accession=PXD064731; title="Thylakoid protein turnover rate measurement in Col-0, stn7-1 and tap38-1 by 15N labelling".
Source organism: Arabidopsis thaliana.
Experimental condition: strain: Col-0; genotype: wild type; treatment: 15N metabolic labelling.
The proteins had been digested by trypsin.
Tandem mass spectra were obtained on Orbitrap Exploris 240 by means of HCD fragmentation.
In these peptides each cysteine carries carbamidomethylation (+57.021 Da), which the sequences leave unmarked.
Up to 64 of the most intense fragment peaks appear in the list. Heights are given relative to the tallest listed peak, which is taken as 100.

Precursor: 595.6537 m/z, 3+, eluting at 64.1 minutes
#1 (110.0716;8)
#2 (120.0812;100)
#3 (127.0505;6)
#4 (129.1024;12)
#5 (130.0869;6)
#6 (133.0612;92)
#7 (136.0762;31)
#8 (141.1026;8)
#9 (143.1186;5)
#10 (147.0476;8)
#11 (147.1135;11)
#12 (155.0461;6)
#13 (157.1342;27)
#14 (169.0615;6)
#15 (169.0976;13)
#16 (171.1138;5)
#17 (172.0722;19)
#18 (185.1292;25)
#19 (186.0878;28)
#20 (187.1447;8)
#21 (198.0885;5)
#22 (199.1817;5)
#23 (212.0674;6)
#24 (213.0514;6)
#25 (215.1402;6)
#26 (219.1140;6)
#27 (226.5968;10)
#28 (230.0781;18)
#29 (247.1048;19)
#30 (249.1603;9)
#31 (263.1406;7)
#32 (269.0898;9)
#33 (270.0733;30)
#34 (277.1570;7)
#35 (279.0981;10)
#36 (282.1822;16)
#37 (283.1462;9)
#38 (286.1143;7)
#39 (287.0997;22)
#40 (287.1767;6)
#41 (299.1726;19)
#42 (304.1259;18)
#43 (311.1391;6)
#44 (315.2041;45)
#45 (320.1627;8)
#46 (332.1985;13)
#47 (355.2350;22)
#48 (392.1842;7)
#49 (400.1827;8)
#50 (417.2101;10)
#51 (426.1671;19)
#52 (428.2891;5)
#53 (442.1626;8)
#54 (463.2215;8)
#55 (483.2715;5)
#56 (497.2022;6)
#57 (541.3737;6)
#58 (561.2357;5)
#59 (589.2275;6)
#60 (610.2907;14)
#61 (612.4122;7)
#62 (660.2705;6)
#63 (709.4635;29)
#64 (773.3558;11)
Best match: ANLLSGEDFEPALIPAK - 99%
Formula: C81H129N19O26 | Backbone bonds with an ion: 8 of 16 | Precursor neutral mass: 1783.939 Da | Residues the ladder does not order: A1-N2, L4-E10, P15-A16
What each peak is: [(147.1135, "y1"), (315.2041, "y3"), (428.2891, "y4"), (541.3737, "y5"), (612.4122, "y6"), (709.4635, "y7"), (355.2350, "y7^2"), (186.0878, "b2"), (299.1726, "b3"), (129.1024, "y1-H2O"), (130.0869, "y1-NH3"), (169.0615, "b2-NH3"), (282.1822, "int PAL"), (120.0812, "imm F")]